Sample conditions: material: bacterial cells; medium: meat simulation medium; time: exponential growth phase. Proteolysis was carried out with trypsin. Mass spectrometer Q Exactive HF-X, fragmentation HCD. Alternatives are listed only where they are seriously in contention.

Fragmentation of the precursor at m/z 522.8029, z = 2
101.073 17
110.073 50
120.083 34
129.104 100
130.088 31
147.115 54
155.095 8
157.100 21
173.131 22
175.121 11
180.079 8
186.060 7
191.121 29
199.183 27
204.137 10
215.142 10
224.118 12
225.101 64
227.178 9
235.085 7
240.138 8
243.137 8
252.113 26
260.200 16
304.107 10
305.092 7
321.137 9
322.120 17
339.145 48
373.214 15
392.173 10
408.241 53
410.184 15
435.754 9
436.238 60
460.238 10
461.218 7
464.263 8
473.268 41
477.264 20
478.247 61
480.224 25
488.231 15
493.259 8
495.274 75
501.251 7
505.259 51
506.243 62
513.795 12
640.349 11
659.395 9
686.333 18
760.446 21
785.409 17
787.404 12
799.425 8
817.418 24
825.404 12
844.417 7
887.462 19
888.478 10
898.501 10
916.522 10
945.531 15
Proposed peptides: {"VGQTHYVIK": "confident, 99%"}
Modified residues: none | Elemental formula: C48H77N13O13 | Theoretical neutral mass: 1043.5764 Da | Precursor mass error: +14.2 ppm | Matched intensity: 44% | Protein: Putative SNF2 family N-terminal domain protein (BTBSAS_190028, A0A2X0QGL6) | Stretches of unproven order: H5-Y6
Labelled peaks: 101.073 Q immonium | 110.073 H immonium | 129.104 a2 | 130.088 y1-NH3 | 147.115 y1 | 157.100 b2 | 260.200 y2 | 435.754 y7-H2O²⁺ | 436.238 y7-NH3²⁺ | 464.263 y8-H2O²⁺ | 473.268 y8²⁺ | 501.251 internal THYV | 505.259 b5-H2O | 506.243 b5-NH3 | 513.795 precursor-H2O²⁺ | 659.395 y5 | 686.333 b6 | 760.446 y6 | 785.409 b7 | 898.501 b8 | 945.531 y8